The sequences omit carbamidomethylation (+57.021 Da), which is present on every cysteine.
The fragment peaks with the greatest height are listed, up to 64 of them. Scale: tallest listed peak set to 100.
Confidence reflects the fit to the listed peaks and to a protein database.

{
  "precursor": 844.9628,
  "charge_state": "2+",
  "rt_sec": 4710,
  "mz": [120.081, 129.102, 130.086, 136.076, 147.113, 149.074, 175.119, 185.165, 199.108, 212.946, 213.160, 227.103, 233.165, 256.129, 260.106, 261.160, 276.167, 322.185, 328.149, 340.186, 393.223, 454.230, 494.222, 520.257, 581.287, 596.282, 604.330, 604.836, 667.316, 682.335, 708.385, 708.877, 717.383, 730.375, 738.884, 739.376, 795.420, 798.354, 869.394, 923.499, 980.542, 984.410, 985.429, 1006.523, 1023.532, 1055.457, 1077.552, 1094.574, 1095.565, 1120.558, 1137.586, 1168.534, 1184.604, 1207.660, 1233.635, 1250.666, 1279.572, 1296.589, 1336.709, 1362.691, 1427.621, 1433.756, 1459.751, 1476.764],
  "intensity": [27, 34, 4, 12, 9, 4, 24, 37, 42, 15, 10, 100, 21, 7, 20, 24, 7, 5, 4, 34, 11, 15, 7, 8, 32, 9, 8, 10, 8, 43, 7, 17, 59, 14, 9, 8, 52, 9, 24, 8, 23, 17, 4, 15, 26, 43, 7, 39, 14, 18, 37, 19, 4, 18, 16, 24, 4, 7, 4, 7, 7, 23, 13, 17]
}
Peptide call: unidentified
Observed mass: 1687.911 Da

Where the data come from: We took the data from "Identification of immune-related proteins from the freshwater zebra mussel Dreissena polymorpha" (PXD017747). Source organism: Dreissena polymorpha. The proteins had been digested by trypsin. Tandem mass spectra were obtained on Q Exactive HF.